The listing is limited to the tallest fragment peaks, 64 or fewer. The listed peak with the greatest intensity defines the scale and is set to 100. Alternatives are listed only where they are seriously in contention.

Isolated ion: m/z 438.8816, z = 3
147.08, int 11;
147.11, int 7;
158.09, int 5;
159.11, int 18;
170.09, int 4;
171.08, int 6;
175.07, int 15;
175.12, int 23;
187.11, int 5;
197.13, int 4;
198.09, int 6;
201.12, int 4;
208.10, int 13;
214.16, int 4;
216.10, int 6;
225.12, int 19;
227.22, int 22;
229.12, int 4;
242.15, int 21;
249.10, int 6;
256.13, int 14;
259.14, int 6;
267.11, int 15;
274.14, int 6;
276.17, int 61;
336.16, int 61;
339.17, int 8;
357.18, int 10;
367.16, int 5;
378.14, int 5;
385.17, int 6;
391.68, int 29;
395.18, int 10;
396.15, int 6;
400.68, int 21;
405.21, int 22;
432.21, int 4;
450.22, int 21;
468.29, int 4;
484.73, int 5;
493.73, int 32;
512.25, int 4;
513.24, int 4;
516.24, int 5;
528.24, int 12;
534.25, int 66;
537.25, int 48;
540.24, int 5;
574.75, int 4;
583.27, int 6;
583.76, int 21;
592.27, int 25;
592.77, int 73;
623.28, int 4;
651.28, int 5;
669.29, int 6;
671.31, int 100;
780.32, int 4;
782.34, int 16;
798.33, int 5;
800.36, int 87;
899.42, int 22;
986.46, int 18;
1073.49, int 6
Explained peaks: {"internal SS-CO": 147.08, "y1-NH3": 158.09, "internal SV-CO": 159.11, "internal SS": 175.07, "y1": 175.12, "internal SV": 187.11, "internal QS-H2O": 198.09, "internal VE-CO": 201.12, "a2": 214.16, "internal QS": 216.10, "b2-NH3": 225.12, "internal VE": 229.12, "b2": 242.15, "internal EH-H2O": 249.10, "internal SSV-H2O": 256.13, "y2-NH3": 259.14, "internal EH": 267.11, "internal SSV": 274.14, "y2": 276.17, "y5²⁺": 336.16, "internal EHE-H2O": 378.14, "y6-H2O²⁺": 391.68, "internal EHE": 396.15, "y6²⁺": 400.68, "y3": 405.21, "y7²⁺": 450.22, "y8-H2O²⁺": 484.73, "y8²⁺": 493.73, "y4-H2O": 516.24, "y9-H2O²⁺": 528.24, "y4": 534.25, "y9²⁺": 537.25, "y10-H2O²⁺": 592.27, "y10-NH3²⁺": 592.77, "y5": 671.31, "y6-H2O": 782.34, "y6": 800.36, "y7": 899.42, "y8": 986.46, "y9": 1073.49}
Possible identities:
#1 LQSSVEHEETR (prob. 99%)
PTMs: none | Formula: C53H87N17O22 | Monoisotopic mass: 1313.6212 Da | Explained intensity: 85% | Protein match: Kinectin 1 (ktn1, E7F049) | Position in protein: 1052-1062 | Species: Danio rerio | Precursor neutral mass: 1313.623 Da

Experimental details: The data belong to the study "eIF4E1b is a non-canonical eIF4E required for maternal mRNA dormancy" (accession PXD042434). Taxon: Danio rerio. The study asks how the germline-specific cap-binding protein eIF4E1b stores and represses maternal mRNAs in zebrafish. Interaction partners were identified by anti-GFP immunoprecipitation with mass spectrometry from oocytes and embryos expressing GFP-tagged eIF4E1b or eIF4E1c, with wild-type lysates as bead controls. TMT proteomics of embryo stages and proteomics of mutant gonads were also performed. Proteolysis was carried out with trypsin. Ions fragmented via HCD.